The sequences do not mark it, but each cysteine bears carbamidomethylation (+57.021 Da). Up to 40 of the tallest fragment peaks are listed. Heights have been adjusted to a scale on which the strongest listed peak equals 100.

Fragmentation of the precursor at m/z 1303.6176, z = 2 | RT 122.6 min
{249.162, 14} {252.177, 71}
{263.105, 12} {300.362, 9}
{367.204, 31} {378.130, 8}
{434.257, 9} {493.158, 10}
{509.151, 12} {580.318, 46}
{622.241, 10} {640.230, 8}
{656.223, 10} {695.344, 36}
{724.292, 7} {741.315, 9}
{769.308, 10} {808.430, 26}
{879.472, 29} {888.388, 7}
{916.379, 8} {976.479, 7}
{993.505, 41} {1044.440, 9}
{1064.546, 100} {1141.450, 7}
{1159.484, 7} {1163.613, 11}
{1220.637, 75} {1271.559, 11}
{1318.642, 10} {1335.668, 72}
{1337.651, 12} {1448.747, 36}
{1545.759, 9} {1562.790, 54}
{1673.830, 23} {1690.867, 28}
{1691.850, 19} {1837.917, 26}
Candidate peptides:
#1 IYDDDFFQNLDGVANALDNVDAR(+6) - 99%
Mods: a heavy SILAC label on R23 | Chemical formula: C107[13C]6H166N30O41 | Mass error: +6.8 ppm | Bond coverage: 16 of 22 | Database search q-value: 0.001 | Taxon: Homo sapiens
Peak annotations:
a2 249.162
y2 252.177
internal DF 263.105
y3 367.204
internal DDF 378.130
internal DDDF 493.158
internal YDDD 509.151
y5 580.318
b5 622.241
y6 695.344
a6 741.315
b6 769.308
y7 808.430
y8 879.472
b7 916.379
y9-NH3 976.479
y9 993.505
b8 1044.440
y10 1064.546
b9-NH3 1141.450
y11 1163.613
y12 1220.637
b10 1271.559
y13-NH3 1318.642
y13 1335.668
y14 1448.747
y15-NH3 1545.759
y15 1562.790
y16-NH3 1673.830
y16 1690.867
y17 1837.917

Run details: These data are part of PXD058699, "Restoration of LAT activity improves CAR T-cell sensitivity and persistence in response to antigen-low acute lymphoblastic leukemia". organism=Homo sapiens. Conditions of this sample: strain: Jurkat (CD22BBz CAR clone) co-incubated with NALM6; material: cells; time: 15 min co-incubation; extract: phosphopeptides (TiO2 and Fe-NTA enrichment); fraction: high pH fraction 11. Proteins were cut into peptides with trypsin. Instrument: Q Exactive HF-X (fragmentation by HCD).